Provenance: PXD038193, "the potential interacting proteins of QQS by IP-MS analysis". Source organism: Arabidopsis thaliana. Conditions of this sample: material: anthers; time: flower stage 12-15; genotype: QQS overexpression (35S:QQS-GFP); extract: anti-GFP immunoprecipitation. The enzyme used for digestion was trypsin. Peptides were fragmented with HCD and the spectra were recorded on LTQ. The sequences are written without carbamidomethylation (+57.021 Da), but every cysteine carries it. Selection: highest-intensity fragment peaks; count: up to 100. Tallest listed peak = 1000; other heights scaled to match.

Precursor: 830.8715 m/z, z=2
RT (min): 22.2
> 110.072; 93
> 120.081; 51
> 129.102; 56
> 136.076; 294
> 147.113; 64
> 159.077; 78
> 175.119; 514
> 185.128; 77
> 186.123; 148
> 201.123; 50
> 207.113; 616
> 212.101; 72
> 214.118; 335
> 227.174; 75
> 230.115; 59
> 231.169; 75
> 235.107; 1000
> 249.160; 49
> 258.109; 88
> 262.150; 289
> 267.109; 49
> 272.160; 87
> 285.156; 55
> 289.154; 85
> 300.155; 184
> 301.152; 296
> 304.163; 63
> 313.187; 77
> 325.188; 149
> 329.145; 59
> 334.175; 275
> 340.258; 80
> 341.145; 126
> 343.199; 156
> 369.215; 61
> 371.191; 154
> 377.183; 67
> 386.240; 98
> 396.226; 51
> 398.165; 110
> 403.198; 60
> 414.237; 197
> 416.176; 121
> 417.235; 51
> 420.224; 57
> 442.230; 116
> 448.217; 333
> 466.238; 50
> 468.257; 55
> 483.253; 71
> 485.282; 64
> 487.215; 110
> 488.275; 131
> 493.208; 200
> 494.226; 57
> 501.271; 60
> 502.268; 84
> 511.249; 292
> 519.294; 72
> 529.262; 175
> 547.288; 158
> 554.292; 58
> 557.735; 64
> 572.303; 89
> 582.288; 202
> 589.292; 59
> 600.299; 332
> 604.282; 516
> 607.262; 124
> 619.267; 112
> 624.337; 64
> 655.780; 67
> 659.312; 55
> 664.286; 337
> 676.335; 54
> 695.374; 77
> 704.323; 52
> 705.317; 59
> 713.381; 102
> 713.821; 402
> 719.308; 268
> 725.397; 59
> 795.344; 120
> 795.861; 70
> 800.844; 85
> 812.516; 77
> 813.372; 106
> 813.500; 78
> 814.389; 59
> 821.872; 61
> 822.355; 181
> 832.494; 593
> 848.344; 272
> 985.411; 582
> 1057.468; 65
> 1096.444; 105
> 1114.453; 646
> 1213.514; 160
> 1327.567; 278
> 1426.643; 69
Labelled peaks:
- 175.119: y1+ +R
- 304.163: y2+ +E
- 604.282: y5+ +GGW
- 719.308: y6+ +D
- 848.344: y7+ +E
- 985.411: y8+ +H
- 493.208: y8++
- 1114.453: y9+ +E
- 1213.514: y10+ +V
- 607.262: y10++
- 1327.567: y11+ +N
- 664.286: y11++
- 1426.643: y12+ +V
- 713.821: y12++
- 795.344: y13++ +Y
- 235.107: b2+ +AY
- 334.175: b3+ +V
- 448.217: b4+ +N
- 547.288: b5+ +V
- 676.335: b6+ +E
- 1057.468: b9+ +HED
- 557.735: b10++ +G
- 1096.444: y9-H2O+
- 655.780: y11-NH3++
- 705.317: y12-NH3++
- 659.312: b6-NH3+
- 207.113: a2+
- 420.224: a4+
- 519.294: a5+
- 821.872: precursor-H2O++
- 822.355: precursor-NH3++
- 186.123: int(VN-CO)
- 214.118: int(VN)
- 267.109: int(EH)
- 313.187: int(VNV)
- 377.183: int(YVN)
- 442.230: int(VNVE)
- 110.072: H immonium
- 136.076: Y immonium
Putative IDs: {"AYVNVEHEDGGWER": "99%"}
Modifications: none | Formula: C72H101N21O25 | Theoretical neutral mass: 1659.7277 Da | Precursor mass error: +0.4 ppm | Bonds covered: 12 of 13 | Measured neutral mass: 1659.728 Da